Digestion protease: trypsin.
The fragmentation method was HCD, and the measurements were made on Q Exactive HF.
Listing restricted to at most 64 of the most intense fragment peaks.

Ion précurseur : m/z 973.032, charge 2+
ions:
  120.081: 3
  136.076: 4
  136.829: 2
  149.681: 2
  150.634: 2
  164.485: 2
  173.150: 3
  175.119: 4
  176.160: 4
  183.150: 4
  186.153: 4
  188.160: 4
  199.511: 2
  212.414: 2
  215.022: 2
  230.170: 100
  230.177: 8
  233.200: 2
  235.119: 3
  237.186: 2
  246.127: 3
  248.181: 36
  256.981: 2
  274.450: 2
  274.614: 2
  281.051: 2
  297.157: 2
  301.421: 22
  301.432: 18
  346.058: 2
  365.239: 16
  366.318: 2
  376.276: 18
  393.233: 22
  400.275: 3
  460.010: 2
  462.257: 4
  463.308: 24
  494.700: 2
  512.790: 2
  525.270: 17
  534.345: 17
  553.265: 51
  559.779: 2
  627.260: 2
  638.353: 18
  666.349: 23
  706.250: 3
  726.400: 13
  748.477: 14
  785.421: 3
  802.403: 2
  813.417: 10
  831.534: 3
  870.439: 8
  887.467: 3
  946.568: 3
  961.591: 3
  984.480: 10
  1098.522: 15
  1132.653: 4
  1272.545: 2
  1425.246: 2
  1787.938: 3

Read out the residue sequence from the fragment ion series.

The precursor is at m/z 973.032, its charge is 2+, and its neutral mass is 1944.049 Da.

Take water plus a proton (19.018) as the start and read the y series from the C-terminus:
y1 376.276: +357.258 = K(+229.16)
y2 463.308: +87.032 = S
y3 534.345: +71.037 = A
y5 748.477: +214.132 = possibly L/I + T
y7 961.591: +213.114 = possibly G + R, or N + V
y9 1132.653: +171.062 = possibly G + N
Delta mass, final y ion to intact peptide (MH+): 812.40 = a gap that this step does not resolve

The b-ion series, read from the N-terminus, with a start of 1.007 (one proton):
b1 393.233: +392.226 = Y with the terminal +229.16
b2 553.265: +160.032 = C(+57.02)
b3 666.349: +113.084 = L/I
b4 813.417: +147.068 = F
b5 870.439: +57.022 = G
b6 984.480: +114.041 = N
b7 1098.522: +114.042 = N

From b 1098.522, y 748.477 and the neutral mass: 99.07 = V

Result: (+229.16)-YC(+57.02)LFGNNV<214.132>ASK(+229.16), incomplete where a mass is shown. L is written for L/I.

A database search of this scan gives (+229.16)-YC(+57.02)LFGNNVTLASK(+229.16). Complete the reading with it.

The gap of 214.132 is TL, calculated 214.132.
Its calculated mass is 1944.054 Da, and the precursor gives 1944.049.

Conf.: 90%
Fragment ions: 376.276 -> y1+ | 463.308 -> y2+ | 534.345 -> y3+ | 748.477 -> y5+ | 961.591 -> y7+ | 1132.653 -> y9+ | 393.233 -> b1+ | 553.265 -> b2+ | 666.349 -> b3+ | 813.417 -> b4+ | 870.439 -> b5+ | 984.480 -> b6+ | 1098.522 -> b7+ | 365.239 -> a1+ | 525.270 -> a2+ | 638.353 -> a3+ | 785.421 -> a4+ | 120.081 -> imm. F | 136.076 -> imm. Y | 230.170 -> intact tag